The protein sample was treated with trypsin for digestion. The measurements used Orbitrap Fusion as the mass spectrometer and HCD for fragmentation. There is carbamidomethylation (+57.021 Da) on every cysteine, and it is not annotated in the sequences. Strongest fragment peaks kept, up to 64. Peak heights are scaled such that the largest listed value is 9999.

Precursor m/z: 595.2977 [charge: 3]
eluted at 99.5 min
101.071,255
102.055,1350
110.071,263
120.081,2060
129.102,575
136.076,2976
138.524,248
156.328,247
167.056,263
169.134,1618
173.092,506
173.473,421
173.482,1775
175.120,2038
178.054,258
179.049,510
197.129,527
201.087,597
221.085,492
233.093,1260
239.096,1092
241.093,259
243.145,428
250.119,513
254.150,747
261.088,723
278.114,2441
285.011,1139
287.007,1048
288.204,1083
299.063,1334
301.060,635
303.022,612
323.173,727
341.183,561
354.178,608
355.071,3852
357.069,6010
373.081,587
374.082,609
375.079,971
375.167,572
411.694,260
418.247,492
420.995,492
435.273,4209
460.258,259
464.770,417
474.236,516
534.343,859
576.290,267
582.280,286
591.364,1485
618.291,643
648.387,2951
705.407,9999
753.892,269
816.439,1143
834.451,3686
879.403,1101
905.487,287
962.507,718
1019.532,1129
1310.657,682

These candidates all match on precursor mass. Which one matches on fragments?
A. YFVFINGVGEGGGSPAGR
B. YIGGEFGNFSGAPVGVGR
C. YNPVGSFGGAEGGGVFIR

Option: C; peptide: YNPVGSFGGAEGGGVFIR. The matched b and y ions number 1 for A, 1 for B and 18 for C.

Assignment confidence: secure, 99%
Fragment annotation: 102.055 = imm(E); 120.081 = imm(F); 136.076 = imm(Y); 169.134 = int(PV-CO); 173.092 = int(AE-CO); 175.120 = y1; 197.129 = int(PV); 201.087 = int(AE); 250.119 = a2; 254.150 = int(PVG); 261.088 = b2-NH3; 278.114 = b2; 288.204 = y2; 341.183 = int(PVGS); 375.167 = b3; 418.247 = y3-NH3; 435.273 = y3; 474.236 = b4; 534.343 = y4; 591.364 = y5; 618.291 = b6; 648.387 = y6; 705.407 = y7; 753.892 = y16 2+; 816.439 = y8-H2O; 834.451 = y8; 879.403 = b9; 905.487 = y9; 962.507 = y10; 1019.532 = y11; 1310.657 = y14